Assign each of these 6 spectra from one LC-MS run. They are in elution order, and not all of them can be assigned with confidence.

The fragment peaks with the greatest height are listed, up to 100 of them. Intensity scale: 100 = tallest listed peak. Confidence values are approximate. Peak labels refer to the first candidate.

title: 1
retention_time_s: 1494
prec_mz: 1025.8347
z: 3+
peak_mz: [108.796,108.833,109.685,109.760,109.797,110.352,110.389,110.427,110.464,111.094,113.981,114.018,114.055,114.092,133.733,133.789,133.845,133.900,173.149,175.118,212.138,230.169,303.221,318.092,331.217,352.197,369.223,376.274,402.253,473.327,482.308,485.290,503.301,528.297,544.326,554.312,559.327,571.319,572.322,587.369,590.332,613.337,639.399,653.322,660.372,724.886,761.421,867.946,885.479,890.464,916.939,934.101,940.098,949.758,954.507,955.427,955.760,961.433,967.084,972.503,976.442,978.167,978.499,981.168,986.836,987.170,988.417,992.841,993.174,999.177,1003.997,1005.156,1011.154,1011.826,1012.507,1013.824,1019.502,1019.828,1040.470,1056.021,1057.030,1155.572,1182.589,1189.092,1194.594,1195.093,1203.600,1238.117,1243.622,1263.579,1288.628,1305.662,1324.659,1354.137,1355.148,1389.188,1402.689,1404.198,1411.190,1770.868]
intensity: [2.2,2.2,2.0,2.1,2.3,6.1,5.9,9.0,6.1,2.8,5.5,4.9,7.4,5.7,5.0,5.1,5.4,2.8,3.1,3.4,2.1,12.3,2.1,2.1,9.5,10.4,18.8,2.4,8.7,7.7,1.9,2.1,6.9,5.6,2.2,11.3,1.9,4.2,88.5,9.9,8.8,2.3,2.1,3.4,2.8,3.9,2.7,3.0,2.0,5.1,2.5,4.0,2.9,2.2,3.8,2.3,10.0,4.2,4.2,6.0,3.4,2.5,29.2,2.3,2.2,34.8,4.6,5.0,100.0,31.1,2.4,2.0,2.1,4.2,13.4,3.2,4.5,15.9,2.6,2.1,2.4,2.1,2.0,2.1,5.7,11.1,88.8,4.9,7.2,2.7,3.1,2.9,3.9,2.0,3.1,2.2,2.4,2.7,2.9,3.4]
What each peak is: 175.118 y1 +R, 369.223 y3 +PP, 482.308 y4 +I, 885.479 y9, 972.503 y10 +S, 1243.622 y13 +PSS, 1770.868 y20, 1012.507 y22^2+ +PR, 1056.021 y23^2+ +S, 1203.600 y26^2+ +PPT, 331.217 b1 +[+229.1629]-T, 402.253 b2 +A, 503.301 b3 +T, 653.322 b10^2+, 1402.689 b11 +P, 916.939 b17^2+, 1354.137 b27^2+, 352.197 y3-NH3, 1003.997 y22-NH3^2+, 1194.594 y26-H2O^2+, 1195.093 y26-NH3^2+, 1238.117 y27-H3PO4^2+, 485.290 b3-H2O, 572.322 b4-H3PO4, 954.507 b8-H3PO4, 724.886 b13-H3PO4^2+, 867.946 b17-H3PO4^2+, 303.221 a1, 993.174 precursor-H3PO4^3+, 1019.828 precursor-H2O^3+, 230.169 cleaved tag
Best candidate: [+229.1629]-TATS[+79.9663]PPTSPRPGSGTGAPSSSGSSTAIPPR
Match confidence: tentative, 45%
Lower-ranked matches: [+229.1629]-TATSPPTS[+79.9663]PRPGSGTGAPSSSGSSTAIPPR (speculative, 35%); [+229.1629]-TATSPPT[+79.9663]SPRPGSGTGAPSSSGSSTAIPPR (speculative, 15%)
The fragments leave the site open.

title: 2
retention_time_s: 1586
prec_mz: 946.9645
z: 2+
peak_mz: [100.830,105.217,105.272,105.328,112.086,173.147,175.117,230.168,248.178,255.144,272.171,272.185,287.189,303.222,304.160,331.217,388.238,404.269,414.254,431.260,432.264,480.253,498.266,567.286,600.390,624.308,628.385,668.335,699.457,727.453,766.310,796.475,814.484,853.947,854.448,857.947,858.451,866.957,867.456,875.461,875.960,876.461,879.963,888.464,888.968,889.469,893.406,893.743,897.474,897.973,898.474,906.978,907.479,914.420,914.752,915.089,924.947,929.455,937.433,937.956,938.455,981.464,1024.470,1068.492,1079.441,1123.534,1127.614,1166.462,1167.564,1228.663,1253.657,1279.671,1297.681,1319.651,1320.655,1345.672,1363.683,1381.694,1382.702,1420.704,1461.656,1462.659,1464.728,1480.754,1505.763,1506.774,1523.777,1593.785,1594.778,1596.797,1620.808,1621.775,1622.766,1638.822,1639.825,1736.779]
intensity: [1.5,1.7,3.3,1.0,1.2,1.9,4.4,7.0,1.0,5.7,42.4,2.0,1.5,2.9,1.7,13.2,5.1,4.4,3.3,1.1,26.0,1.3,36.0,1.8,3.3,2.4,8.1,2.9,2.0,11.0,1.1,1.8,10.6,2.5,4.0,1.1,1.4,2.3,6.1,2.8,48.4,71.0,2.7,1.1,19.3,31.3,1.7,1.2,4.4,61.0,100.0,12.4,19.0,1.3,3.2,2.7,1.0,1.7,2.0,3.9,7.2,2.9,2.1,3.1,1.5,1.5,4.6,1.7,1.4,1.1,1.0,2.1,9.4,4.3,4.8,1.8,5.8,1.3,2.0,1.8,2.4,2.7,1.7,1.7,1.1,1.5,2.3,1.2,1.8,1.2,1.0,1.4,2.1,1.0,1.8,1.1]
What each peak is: 175.117 y1 +R, 272.171 y2 +P, 498.266 y4 +PE, 766.310 y6 +TS[+79.9663], 1079.441 y9 +PSE, 1166.462 y10 +S, 1461.656 y13 +PVV, 331.217 b1 +[+229.1629]-T, 432.264 b2 +T, 628.385 b4 +PV, 727.453 b5 +V, 814.484 b6 +S, 1127.614 b9 +PSE, 1228.663 b10 +T, 255.144 y2-NH3, 480.253 y4-H2O, 567.286 y5-H3PO4, 668.335 y6-H3PO4, 981.464 y9-H3PO4, 1068.492 y10-H3PO4, 1167.564 y11-H3PO4, 1363.683 y13-H3PO4, 1464.728 y14-H3PO4, 414.254 b2-H2O, 796.475 b6-H2O, 1297.681 b11-H3PO4, 1523.777 b13-H3PO4, 303.222 a1, 404.269 a2, 600.390 a4, 699.457 a5, 897.973 precursor-H3PO4^2+, 937.956 precursor-H2O^2+, 938.455 precursor-NH3^2+, 112.086 imm R-NH3, 230.168 cleaved tag, 898.474 precursor-H3PO4^2+ isotope, 1462.659 y13 isotope
Best candidate: [+229.1629]-TTPVVSPSETS[+79.9663]PEPR
Match confidence: firm, 99%
Lower-ranked matches: none

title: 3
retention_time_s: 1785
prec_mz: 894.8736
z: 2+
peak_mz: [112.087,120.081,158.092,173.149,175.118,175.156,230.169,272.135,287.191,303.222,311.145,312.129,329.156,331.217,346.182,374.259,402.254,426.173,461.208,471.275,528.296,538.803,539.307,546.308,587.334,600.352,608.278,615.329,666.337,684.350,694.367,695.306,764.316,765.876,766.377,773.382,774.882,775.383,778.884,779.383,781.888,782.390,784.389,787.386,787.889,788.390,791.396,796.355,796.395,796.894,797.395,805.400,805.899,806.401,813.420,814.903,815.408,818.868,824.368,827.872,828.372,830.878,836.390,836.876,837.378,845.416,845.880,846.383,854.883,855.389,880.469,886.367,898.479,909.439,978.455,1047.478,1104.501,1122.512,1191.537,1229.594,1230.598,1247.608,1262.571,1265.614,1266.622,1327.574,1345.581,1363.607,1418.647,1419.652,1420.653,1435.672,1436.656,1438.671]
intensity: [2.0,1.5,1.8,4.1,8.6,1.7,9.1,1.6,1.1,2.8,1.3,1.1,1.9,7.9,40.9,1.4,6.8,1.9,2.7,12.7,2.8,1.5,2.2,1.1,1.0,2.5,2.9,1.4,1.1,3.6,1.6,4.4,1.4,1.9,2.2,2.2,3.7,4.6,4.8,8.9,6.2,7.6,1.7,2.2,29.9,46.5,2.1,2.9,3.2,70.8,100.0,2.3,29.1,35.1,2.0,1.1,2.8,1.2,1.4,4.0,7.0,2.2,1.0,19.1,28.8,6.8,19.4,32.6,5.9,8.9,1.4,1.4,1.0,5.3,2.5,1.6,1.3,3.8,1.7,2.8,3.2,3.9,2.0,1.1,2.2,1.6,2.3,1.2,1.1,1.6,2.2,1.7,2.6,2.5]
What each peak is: 175.118 y1 +R, 346.182 y3 +GN, 461.208 y4 +D, 608.278 y5 +F, 695.306 y6 +S, 796.355 y7 +T, 909.439 y8 +I, 331.217 b1 +[+229.1629]-T, 402.254 b2 +A, 158.092 y1-NH3, 272.135 y2-NH3, 329.156 y3-NH3, 978.455 y9-H3PO4, 1122.512 y11-H3PO4, 471.275 b3-H3PO4, 528.296 b4-H3PO4, 615.329 b5-H3PO4, 1345.581 b11-H3PO4, 303.222 a1, 374.259 a2, 845.880 precursor-H3PO4^2+, 112.087 imm R-NH3, 120.081 imm F, 230.169 cleaved tag, 846.383 precursor-H3PO4^2+ isotope
Best candidate: [+229.1629]-TAS[+79.9663]GSS[+79.9663]ITSFDGNR
Match confidence: good, 90%
Lower-ranked matches: [+229.1629]-TASGS[+79.9663]S[+79.9663]ITSFDGNR (speculative, 5%)
The fragments leave the site open.

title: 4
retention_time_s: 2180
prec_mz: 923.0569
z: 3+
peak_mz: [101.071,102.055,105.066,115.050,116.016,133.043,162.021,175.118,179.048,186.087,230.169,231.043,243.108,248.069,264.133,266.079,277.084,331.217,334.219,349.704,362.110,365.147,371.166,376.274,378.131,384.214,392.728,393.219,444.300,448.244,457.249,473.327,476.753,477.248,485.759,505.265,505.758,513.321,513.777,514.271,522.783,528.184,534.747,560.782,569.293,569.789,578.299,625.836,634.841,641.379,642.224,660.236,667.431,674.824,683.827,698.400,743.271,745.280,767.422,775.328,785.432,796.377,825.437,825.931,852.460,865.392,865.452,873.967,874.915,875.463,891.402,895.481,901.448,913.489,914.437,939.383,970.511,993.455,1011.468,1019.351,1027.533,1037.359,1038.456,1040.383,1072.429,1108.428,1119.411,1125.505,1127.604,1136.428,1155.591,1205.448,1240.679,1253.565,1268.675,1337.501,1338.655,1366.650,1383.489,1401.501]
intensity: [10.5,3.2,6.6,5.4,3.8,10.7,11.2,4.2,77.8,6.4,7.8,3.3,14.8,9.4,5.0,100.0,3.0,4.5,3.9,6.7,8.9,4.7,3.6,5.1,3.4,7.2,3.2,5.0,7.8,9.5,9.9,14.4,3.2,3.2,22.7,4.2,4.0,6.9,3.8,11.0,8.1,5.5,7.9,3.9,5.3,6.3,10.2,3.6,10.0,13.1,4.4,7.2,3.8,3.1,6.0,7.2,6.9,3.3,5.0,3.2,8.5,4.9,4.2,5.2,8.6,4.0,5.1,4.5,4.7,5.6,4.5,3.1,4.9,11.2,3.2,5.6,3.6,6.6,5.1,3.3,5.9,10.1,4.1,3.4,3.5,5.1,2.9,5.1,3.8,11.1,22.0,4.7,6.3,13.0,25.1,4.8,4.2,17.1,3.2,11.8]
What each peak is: 179.048 y1 +C[+57.0215], 266.079 y2 +S, 365.147 y3 +V, 1401.501 y12, 331.217 b1 +[+229.1629]-T, 444.300 b2 +L, 796.377 b5 +S[+79.9663]QG, 1011.468 b7 +SQ, 1125.505 b9 +GG, 1253.565 b10 +Q, 1366.650 b11 +L, 248.069 y2-H2O, 1337.501 y12-CH4SO, 1383.489 y12-H2O, 513.321 b3-H3PO4, 641.379 b4-H3PO4, 698.400 b5-H3PO4, 785.432 b6-H3PO4, 865.392 b6-H2O, 913.489 b7-H3PO4, 993.455 b7-H2O, 970.511 b8-H3PO4, 1027.533 b9-H3PO4, 1155.591 b10-H3PO4, 1268.675 b11-H3PO4, 1338.655 a11, 115.050 int. GG, 186.087 int. QG, 243.108 int. QGG, 277.084 int. M[+15.9949]E, 362.110 int. PPS[+79.9663], 371.166 int. QGGQ, 378.131 int. TM[+15.9949]E, 660.236 int. PPS[+79.9663]PSN, 101.071 imm Q, 102.055 imm E, 133.043 imm C(cam), 230.169 cleaved tag
Best candidate: [+229.1629]-TLS[+79.9663]QGSQGGQLPPS[+79.9663]PSNTM[+15.9949]EVSC[+57.0215]
Match confidence: fair, 80%
Lower-ranked matches: [+229.1629]-TLS[+79.9663]QGSQGGQLPPSPS[+79.9663]NTM[+15.9949]EVSC[+57.0215] (speculative, 10%); [+229.1629]-TLS[+79.9663]QGSQGGQLPPSPSNT[+79.9663]M[+15.9949]EVSC[+57.0215] (speculative, 5%)
The fragments leave the site open.

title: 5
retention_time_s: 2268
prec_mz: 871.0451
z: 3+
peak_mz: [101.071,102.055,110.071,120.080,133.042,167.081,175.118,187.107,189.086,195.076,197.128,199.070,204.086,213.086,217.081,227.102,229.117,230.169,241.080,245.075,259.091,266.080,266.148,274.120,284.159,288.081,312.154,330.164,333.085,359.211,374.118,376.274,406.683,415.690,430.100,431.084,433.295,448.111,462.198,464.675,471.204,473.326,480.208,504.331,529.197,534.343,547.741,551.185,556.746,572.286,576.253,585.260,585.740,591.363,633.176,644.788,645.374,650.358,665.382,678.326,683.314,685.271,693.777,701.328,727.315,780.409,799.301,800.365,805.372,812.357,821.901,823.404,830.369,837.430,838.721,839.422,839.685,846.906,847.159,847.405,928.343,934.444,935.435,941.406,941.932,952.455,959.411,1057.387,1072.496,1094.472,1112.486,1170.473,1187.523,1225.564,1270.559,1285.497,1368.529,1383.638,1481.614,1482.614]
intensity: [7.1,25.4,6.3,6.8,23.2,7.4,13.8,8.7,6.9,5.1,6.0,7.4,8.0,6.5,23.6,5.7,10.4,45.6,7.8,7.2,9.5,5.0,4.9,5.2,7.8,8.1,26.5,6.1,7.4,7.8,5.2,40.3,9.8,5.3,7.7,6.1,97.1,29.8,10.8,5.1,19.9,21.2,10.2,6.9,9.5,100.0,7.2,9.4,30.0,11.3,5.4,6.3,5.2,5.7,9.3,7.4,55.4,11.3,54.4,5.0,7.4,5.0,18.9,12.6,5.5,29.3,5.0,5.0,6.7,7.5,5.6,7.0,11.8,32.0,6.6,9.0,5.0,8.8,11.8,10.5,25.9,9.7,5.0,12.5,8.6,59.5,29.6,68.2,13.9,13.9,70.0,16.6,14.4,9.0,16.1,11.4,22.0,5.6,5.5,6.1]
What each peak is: 376.274 y1 +K[+229.1629], 433.295 y2 +G, 534.343 y3 +T, 665.382 y4 +M, 780.409 y5 +D, 837.430 y6 +G, 952.455 y7 +D, 1112.486 y8 +C[+57.0215], 556.746 y8^2+, 1225.564 y9 +L, 359.211 b1 +[+229.1629]-E, 799.301 b5, 928.343 b6 +E, 1057.387 b7 +E, 1170.473 b8 +L, 1285.497 b9 +D, 934.444 y7-H2O, 935.435 y7-NH3, 1094.472 y8-H2O, 547.741 y8-H2O^2+, 572.286 b4-H3PO4, 701.328 b5-H3PO4, 830.369 b6-H3PO4, 959.411 b7-H3PO4, 1072.496 b8-H3PO4, 1187.523 b9-H3PO4, 1368.529 b10-H2O, 1481.614 b11-H2O, 189.086 int. SE-CO, 199.070 int. SE-H2O, 217.081 int. SE, 229.117 int. LD, 241.080 int. EE-H2O, 259.091 int. EE, 274.120 int. LC[+57.0215], 288.081 int. DGD, 312.154 int. LDT-H2O, 330.164 int. LDT, 333.085 int. C[+57.0215]DG, 448.111 int. C[+57.0215]DGD, 102.055 imm E, 133.042 imm C(cam), 230.169 cleaved tag, 1482.614 b11-H2O isotope
Best candidate: [+229.1629]-EGS[+79.9663]SEEELDTLC[+57.0215]DGDMTGK[+229.1629]
Match confidence: fair, 65%
Lower-ranked matches: [+229.1629]-EGSS[+79.9663]EEELDTLC[+57.0215]DGDMTGK[+229.1629] (speculative, 35%)
The fragments leave the site open.

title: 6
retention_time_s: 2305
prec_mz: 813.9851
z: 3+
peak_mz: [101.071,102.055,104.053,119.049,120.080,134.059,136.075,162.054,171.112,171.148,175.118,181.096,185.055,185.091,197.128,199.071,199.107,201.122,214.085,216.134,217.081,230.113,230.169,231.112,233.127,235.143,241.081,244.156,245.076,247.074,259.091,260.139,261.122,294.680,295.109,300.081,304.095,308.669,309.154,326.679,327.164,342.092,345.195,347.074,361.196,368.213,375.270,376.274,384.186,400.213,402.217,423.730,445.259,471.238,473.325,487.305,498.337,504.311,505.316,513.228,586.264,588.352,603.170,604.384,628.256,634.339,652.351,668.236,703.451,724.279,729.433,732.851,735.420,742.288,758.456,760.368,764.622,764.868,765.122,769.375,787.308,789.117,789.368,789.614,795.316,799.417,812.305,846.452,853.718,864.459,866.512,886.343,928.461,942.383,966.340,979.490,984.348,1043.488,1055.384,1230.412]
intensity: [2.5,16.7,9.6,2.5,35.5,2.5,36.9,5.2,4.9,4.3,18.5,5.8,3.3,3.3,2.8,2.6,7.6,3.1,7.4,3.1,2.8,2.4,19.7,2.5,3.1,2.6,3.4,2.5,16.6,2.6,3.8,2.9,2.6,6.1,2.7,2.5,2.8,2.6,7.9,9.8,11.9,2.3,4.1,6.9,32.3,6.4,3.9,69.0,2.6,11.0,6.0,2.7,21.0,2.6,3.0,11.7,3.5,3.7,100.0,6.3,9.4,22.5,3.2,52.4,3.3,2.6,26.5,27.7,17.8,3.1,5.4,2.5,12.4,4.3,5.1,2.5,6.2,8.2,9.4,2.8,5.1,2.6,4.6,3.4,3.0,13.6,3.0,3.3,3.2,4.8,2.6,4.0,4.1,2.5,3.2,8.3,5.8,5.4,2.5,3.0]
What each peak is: 376.274 y1 +K[+229.1629], 505.316 y2 +E, 652.351 y3 +M[+15.9949], 326.679 y3^2+, 799.417 y4 +F, 400.213 y4^2+, 928.461 y5 +E, 1043.488 y6 +D, 185.091 b2 +[+42.0106]-AA, 487.305 y2-H2O, 244.156 y2-H2O^2+, 588.352 y3-CH4SO, 634.339 y3-H2O, 294.680 y3-CH4SO^2+, 735.420 y4-CH4SO, 368.213 y4-CH4SO^2+, 864.459 y5-CH4SO, 979.490 y6-CH4SO, 795.316 b8-NH3, 304.095 int. DGM, 309.154 int. PTQ-H2O, 327.164 int. PTQ, 384.186 int. PTQG, 513.228 int. PTQGE, 628.256 int. PTQGED, 101.071 imm Q, 102.055 imm E, 104.053 imm M, 120.080 imm F, 230.169 cleaved tag
Best candidate: [+42.0106]-AAPTQGEDS[+79.9663]DDGMDEFM[+15.9949]EK[+229.1629]
Match confidence: fair, 75%
Lower-ranked matches: [+42.0106]-AAPT[+79.9663]QGEDSDDGMDEFM[+15.9949]EK[+229.1629] (speculative, 15%)
The fragments leave the site open.

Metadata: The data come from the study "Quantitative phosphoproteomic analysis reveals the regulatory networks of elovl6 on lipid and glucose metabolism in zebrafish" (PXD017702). Source organism: Danio rerio. Sample conditions: material: liver; extract: IMAC phosphopeptide enrichment; tmt mix: wild type and elovl6 knockout livers. Protease for the digest: trypsin. The instrument in this experiment was Q Exactive Plus; ions were fragmented by HCD.